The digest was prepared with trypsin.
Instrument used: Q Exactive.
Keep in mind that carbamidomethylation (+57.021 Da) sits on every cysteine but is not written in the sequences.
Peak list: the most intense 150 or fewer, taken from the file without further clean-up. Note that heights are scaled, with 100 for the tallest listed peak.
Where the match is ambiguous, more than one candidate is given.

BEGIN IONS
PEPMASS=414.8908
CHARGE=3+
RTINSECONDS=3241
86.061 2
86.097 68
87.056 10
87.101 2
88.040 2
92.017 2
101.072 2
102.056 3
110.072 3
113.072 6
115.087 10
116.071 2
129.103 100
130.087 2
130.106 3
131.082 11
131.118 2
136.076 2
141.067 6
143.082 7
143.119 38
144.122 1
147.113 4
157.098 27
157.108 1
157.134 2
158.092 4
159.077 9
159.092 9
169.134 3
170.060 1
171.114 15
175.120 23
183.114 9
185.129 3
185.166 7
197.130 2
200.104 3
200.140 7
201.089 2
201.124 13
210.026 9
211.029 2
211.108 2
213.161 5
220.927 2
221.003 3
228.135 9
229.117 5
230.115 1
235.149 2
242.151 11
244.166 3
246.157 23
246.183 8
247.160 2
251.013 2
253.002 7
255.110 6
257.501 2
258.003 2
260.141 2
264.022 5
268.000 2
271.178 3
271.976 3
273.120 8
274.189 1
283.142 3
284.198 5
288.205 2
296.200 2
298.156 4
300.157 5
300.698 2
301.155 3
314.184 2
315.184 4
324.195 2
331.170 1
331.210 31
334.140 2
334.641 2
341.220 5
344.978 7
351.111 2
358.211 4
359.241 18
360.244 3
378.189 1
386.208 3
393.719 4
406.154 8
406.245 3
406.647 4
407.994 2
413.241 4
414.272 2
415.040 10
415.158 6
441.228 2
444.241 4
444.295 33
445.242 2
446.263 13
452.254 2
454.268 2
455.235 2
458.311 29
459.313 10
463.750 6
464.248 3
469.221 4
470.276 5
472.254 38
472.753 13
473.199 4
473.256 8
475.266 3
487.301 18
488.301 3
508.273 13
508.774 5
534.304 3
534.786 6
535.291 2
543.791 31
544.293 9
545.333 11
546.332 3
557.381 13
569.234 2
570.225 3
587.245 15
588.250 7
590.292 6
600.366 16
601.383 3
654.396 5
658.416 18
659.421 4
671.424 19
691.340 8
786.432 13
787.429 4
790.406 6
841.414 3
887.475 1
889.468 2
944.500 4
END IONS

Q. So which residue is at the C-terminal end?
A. The residue is arginine (R).

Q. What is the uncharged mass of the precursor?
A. Using (m/z − 1.00728) × 3, the mass is 1241.651 Da.

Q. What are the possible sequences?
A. GVAAGTWKPEAR
Estimated confidence: 0.99

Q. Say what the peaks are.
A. 129.103 (a2) | 472.254 (y4) | 543.791 (y10++) | 157.098 (b2) | 175.120 (y1) | 246.157 (y2) | 508.273 (y9++) | 786.432 (y6) | 242.151 (int(VAA)) | 159.092 (Imm-W) | 544.293 (y10++ iso1) | 228.135 (b3) | 473.256 (int(GTWK)) | 200.140 (a3) | 534.786 (b11++) | 463.750 (y8-H2O++) | 508.774 (y9++ iso1) | 944.500 (y8) | 444.241 (y7++) | 158.092 (y1-NH3) | 393.719 (y6++) | 787.429 (y6 iso1) | 301.155 (int(AAGT)) | 130.106 (a2 iso1) | 464.248 (y8-H2O++ iso1) | 200.104 (int(AAG)) | 102.056 (Imm-E) | 535.291 (b11++ iso1) | 247.160 (y2 iso1) | 157.108 (y1-H2O) | 230.115 (int(AGT)) | 887.475 (y7)
Likely co-fragmented peptide: DNDKNPVVALR/3 at m/z 414.23, with 288.205 (y2) | 359.241 (y3) | 458.311 (y4) | 473.199 (b4) | 557.381 (y5) | 587.245 (b5)